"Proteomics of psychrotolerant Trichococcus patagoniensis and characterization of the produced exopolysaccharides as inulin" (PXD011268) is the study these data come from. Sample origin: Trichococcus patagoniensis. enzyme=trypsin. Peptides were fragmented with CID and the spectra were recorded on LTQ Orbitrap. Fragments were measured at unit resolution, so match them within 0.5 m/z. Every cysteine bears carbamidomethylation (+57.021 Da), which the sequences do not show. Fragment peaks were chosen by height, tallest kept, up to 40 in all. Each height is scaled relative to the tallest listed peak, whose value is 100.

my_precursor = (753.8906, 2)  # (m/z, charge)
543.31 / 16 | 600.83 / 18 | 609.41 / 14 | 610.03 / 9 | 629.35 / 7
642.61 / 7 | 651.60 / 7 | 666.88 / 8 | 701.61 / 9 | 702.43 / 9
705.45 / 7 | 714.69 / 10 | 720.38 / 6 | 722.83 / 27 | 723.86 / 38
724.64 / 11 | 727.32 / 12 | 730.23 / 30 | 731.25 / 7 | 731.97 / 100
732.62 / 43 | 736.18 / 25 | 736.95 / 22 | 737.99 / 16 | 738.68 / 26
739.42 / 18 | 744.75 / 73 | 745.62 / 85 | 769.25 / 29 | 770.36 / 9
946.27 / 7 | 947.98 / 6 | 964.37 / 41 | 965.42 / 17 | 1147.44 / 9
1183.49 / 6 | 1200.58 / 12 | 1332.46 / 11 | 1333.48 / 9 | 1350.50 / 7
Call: STTPRPEGSFSKGR
How sure: strong, 90%
Modifications: none; Elemental formula: C63H103N21O22; Theoretical neutral mass: 1505.7587 Da; Backbone bonds with an ion: 5 of 13; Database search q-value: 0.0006; Organism: Trichococcus patagoniensis; Precursor neutral mass: 1505.767 Da
Peak assignments: b5 = 543.31, y11^2 = 609.41, b13^2 = 666.88, y7-H2O = 720.38, p-H2O^2 = 744.75, p-NH3^2 = 745.62, b7 = 769.25, b7 M+1 = 770.36, y9-H2O = 946.27, y9 = 964.37, y9 M+1 = 965.42, b11 = 1147.44, y11-NH3 = 1200.58, b13 = 1332.46, b13 M+1 = 1333.48